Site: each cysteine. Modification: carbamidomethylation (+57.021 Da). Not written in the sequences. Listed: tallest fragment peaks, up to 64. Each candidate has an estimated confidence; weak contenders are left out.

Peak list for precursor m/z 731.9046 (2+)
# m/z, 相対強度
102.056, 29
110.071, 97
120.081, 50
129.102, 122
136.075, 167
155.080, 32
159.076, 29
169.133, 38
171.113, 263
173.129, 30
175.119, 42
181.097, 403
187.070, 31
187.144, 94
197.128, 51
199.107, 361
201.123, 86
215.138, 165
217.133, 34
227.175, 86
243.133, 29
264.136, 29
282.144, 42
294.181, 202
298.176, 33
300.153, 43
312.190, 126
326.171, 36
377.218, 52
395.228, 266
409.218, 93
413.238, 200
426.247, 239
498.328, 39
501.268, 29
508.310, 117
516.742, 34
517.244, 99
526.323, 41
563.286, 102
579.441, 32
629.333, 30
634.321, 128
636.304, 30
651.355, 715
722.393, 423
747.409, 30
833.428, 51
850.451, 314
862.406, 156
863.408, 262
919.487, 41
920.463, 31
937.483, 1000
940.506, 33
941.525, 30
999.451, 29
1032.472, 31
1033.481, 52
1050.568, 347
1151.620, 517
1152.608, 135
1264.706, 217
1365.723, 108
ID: PTLTLSQAPQPGPR
ID confidence: high
Elemental formula: C64H107N19O20; Calculated mass: 1461.7940 Da; Explained intensity: 73%; Bond coverage: 9 of 13; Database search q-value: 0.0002; Protein: Transcription initiation factor TFIID subunit 6 (Taf6, Q62311); Residues: 489-502; Order taken from the database: P1-T2, P9-Q10, P11-P13
Labelled peaks: 937.483 is y9; 651.355 is y6; 1151.620 is y11; 722.393 is y7; 181.097 is b2-H2O; 199.107 is b2; 1050.568 is y10; 850.451 is y8; 395.228 is b4-H2O; 171.113 is a2; 426.247 is y4; 1264.706 is y12; 294.181 is b3-H2O; 413.238 is b4; 215.138 is int TL; 312.190 is b3; 508.310 is b5-H2O; 187.144 is int TL-CO; 409.218 is y4-NH3; 201.123 is int LS; 833.428 is y8-NH3; 197.128 is int TL-H2O; 175.119 is y1; 526.323 is b5; 498.328 is a5; 155.080 is int PG; 920.463 is y9-NH3; 173.129 is int LS-CO

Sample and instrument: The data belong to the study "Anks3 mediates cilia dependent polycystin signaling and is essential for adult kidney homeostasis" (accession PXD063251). In terms of species, the sample is from Mus musculus. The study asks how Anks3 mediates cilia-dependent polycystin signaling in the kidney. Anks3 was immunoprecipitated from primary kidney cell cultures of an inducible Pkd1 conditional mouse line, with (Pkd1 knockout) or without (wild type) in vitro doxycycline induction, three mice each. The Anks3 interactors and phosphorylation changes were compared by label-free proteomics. Conditions of this sample: strain: Pkd1 flox/flox; Pax8rtTA; TetOCre; material: primary kidney cell culture; extract: anti-Anks3 immunoprecipitate, 75 kDa gel band. Protease used: trypsin. The instrument used was Q Exactive Plus.